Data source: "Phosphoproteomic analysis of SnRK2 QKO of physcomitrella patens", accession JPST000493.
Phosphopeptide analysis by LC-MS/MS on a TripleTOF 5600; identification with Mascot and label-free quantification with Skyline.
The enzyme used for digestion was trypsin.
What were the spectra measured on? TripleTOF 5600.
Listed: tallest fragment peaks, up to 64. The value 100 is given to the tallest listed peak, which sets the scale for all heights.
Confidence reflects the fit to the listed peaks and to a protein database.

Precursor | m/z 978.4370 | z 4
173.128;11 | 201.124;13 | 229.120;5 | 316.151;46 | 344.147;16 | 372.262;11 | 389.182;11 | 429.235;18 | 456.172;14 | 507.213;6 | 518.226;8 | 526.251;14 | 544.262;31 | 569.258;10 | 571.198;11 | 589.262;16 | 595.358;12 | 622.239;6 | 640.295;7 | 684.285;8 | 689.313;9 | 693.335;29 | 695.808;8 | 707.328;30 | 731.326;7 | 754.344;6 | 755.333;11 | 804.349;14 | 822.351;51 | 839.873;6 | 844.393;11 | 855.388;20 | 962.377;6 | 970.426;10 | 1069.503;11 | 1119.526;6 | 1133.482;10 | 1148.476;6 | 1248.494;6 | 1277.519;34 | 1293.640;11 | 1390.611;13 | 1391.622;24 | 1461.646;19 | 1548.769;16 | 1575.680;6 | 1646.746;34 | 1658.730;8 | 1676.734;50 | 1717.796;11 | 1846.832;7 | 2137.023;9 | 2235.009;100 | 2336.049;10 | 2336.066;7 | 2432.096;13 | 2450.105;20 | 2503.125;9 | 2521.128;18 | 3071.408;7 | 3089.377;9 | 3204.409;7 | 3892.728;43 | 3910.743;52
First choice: SLDLDYDPDNEIANTPYQEAPSAPETNQEPGS[Phospho]PKK
Match confidence: 99%
PTMs: phosphorylation on S32; Formula: C164H249N42O67P; Precursor mass error: +2.1 ppm; Cleavages seen: 20 of 34; Order taken from the database: S1-L2, P8-N10, P16-Q18, P21-A23, P24-E25, T26-Q28, P30-S32, P33-K35
Peak assignments: [(372.26, "y3+"), (693.34, "y6+"), (389.18, "y10+++"), (1391.62, "y12+"), (1646.75, "y15+"), (1717.80, "y16+"), (1846.83, "y17+"), (2235.01, "y20+"), (2336.05, "y21+"), (2450.11, "y22+"), (2521.13, "y23+"), (3204.41, "y29+"), (201.12, "b2+"), (316.15, "b3+"), (429.24, "b4+"), (544.26, "b5+"), (707.33, "b6+"), (822.35, "b7+"), (1148.48, "b10+"), (1277.52, "b11+"), (1390.61, "b12+"), (1461.65, "b13+"), (1575.68, "b14+"), (1676.73, "b15+"), (3089.38, "b28+"), (595.36, "y6-H3PO4+"), (1293.64, "y12-H3PO4+"), (1548.77, "y15-H3PO4+"), (2137.02, "y20-H3PO4+"), (2432.10, "y22-H2O+"), (526.25, "b5-H2O+"), (689.31, "b6-H2O+"), (804.35, "b7-H2O+"), (1658.73, "b15-H2O+"), (173.13, "a2+"), (3910.74, "precursor+"), (229.12, "int LD"), (344.15, "int DLD"), (456.17, "int PDNE"), (507.21, "int DLDY"), (518.23, "int PYQE"), (569.26, "int PDNEI"), (589.26, "int PYQEA"), (640.30, "int PDNEIA")]